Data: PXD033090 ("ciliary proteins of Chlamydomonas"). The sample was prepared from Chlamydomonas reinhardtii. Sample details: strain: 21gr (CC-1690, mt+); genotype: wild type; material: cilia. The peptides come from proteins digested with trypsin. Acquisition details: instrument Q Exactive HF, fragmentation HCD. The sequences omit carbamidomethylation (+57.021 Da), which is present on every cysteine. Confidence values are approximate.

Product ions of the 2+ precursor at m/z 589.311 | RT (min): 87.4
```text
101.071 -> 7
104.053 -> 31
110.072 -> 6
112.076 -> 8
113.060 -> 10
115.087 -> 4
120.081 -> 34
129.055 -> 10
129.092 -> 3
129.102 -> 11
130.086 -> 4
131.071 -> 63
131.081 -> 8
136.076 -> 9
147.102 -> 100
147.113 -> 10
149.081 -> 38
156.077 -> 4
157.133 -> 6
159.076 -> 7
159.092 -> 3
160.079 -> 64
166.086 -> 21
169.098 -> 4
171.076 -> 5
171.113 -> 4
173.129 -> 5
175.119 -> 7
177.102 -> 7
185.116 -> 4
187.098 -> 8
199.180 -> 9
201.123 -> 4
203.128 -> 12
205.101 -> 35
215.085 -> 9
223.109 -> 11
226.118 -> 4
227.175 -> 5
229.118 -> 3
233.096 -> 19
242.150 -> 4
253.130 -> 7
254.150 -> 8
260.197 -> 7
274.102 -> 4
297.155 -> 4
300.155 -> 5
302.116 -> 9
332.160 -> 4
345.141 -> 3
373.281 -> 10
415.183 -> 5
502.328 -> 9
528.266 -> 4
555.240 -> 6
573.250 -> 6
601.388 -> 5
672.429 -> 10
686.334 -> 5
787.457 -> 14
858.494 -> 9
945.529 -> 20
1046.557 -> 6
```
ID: MTSADAVELLK (99%)
Monoisotopic mass: 1176.6060 Da; Share of listed intensity explained: 29%; Cleavages seen: 9 of 10; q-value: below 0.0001; Neutral mass: 1176.607 Da
Peak annotations:
m/z 147.113: y1
m/z 260.197: y2
m/z 373.281: y3
m/z 502.328: y4
m/z 601.388: y5
m/z 672.429: y6
m/z 787.457: y7
m/z 858.494: y8
m/z 945.529: y9
m/z 233.096: b2
m/z 129.102: y1-H2O
m/z 130.086: y1-NH3
m/z 215.085: b2-H2O
m/z 302.116: b3-H2O
m/z 205.101: a2
m/z 274.102: internal SAD
m/z 300.155: internal AVE
m/z 345.141: internal SADA
m/z 415.183: internal DAVE
m/z 104.053: immonium M